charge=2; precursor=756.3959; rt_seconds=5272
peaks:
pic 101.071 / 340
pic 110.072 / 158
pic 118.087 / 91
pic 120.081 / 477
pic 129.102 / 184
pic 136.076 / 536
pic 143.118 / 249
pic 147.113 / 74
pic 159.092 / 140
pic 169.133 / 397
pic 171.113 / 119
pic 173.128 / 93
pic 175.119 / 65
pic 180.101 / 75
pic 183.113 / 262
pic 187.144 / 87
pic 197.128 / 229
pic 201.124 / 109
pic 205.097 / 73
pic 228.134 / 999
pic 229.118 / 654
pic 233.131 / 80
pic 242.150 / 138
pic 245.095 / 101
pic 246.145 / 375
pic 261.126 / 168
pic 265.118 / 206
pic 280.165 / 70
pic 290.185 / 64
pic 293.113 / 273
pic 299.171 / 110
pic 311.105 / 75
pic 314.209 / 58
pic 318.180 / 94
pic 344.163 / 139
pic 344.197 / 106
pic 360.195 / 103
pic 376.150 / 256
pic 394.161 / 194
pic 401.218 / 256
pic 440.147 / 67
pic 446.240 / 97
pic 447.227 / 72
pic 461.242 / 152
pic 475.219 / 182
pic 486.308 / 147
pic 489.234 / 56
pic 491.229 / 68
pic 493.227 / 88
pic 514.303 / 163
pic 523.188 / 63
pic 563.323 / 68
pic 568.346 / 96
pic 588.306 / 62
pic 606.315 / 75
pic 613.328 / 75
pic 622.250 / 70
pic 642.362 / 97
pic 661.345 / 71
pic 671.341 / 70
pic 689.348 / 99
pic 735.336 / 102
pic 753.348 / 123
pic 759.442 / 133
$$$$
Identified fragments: 101.071 -> imm. Q, 118.087 -> y1, 120.081 -> imm. F, 136.076 -> imm. Y, 228.134 -> y2-H2O, 229.118 -> y2-NH3, 246.145 -> y2, 265.118 -> a2, 293.113 -> b2, 299.171 -> int. GIQ, 314.209 -> int. TVI, 318.180 -> int. FGI, 344.163 -> int. M(+15.99)PV, 344.197 -> int. PVF, 360.195 -> int. VIM(+15.99), 376.150 -> b3-H2O, 394.161 -> b3, 401.218 -> int. PVFG, 446.240 -> int. FGIQ, 461.242 -> int. TVIM(+15.99), 475.219 -> b4-H2O, 491.229 -> int. M(+15.99)PVF, 493.227 -> b4, 514.303 -> int. PVFGI, 563.323 -> y5, 588.306 -> b5-H2O, 606.315 -> b5, 642.362 -> int. PVFGIQ, 689.348 -> b6-CH4SO, 735.336 -> b6-H2O, 753.348 -> b6, 759.442 -> y7
Suggested sequence: YETVIM(+15.99)PVFGIQV (0.99)
Mods: oxidation on M6
Calculated mass: 1510.7742 Da
Precursor error: +2.0 ppm
Explained intensity: 64%
Bonds covered: 8 of 12
Source protein: FACT complex subunit spt16 (dre4, Q8IRG6)
Protein positions: 541-553
Precursor neutral mass: 1510.777 Da
Peptide ends: one end was not made by the enzyme
Order not shown by the fragments: Y1-E2, P7-V8, F9-I11

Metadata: Material from Drosophila melanogaster was analysed. enzyme=trypsin. Instrument used: Q Exactive. Fragmentation used: HCD.